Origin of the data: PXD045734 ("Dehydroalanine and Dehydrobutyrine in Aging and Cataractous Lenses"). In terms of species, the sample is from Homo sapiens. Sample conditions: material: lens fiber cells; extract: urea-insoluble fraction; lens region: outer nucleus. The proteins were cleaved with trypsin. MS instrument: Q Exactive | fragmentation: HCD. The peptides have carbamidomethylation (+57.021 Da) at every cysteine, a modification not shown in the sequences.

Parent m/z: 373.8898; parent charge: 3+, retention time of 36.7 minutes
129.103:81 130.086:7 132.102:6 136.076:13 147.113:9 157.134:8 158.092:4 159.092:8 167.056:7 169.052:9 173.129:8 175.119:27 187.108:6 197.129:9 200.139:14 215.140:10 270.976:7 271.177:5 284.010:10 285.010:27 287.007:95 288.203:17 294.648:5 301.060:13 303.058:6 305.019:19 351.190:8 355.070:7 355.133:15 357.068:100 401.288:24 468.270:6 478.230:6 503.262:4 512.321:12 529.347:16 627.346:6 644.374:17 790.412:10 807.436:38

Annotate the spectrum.
y1 +R = 175.12; y2 +L = 288.20; y3 +L = 401.29; y4 +Q = 529.35; y5 +N[+0.9840] = 644.37; y6 +Y = 807.44; y7^2+ +K = 468.27; y1-NH3 = 158.09; y2-NH3 = 271.18; y4-NH3 = 512.32; y5-NH3 = 627.35; y6-NH3 = 790.41; a2 = 157.13; internal AKYN[+0.9840] = 478.23; imm(Y) = 136.08

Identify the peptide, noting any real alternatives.
* LAKYN[+0.9840]QLLR (confidence 95%)

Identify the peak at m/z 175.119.
The peak at m/z 175.119 comes from y1, that is, the last residue (R), charge 1+.

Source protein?
Alpha-enolase (ENO1, P06733), residues 404 to 412.

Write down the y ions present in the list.
y1, y2, y3, y4, y5, y6 and y7.

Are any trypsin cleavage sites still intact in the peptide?
Missed cleavages: 1; C-terminal to K3.